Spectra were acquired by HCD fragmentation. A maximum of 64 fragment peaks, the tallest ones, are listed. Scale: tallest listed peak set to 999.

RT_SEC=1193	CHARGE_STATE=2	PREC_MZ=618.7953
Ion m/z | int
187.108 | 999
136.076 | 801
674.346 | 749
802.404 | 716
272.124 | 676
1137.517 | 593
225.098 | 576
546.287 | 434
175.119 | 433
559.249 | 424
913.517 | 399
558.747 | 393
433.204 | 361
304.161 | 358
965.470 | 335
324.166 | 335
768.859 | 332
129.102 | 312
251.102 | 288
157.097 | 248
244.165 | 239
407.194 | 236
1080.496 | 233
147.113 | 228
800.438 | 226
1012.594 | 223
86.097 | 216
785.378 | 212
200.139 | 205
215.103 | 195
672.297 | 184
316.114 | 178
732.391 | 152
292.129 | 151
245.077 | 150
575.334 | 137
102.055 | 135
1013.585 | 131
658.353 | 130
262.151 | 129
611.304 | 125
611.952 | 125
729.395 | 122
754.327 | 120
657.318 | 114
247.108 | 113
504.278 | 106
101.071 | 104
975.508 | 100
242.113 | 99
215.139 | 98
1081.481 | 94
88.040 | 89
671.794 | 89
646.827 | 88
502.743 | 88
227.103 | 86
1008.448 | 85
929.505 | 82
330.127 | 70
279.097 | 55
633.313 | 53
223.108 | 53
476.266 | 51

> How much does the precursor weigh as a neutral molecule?
The neutral mass is 1235.576 Da, from (m/z − 1.00728) × 2.

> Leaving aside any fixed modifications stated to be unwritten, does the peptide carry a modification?
Negative.

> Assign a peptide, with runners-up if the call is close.
VGDYQQLEER
Conf.: very strong, 99%

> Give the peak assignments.
86.097  immonium L/I
88.040  immonium D
101.071  immonium Q
102.055  immonium E
129.102  a(2)
136.076  immonium Y
157.097  b(2)
175.119  y(1)
251.102  int(DY-28)
272.124  b(3)
279.097  int(DY)
292.129  int(YQ)
304.161  y(2)
433.204  y(3)
546.287  y(4)
657.318  y(5)-17
674.346  y(5)
785.378  y(6)-17
802.404  y(6)
965.470  y(7)
1080.496  y(8)
1137.517  y(9)

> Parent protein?
Golgin subfamily B member 1 (GOLGB1, Q14789), residues 2477 to 2486.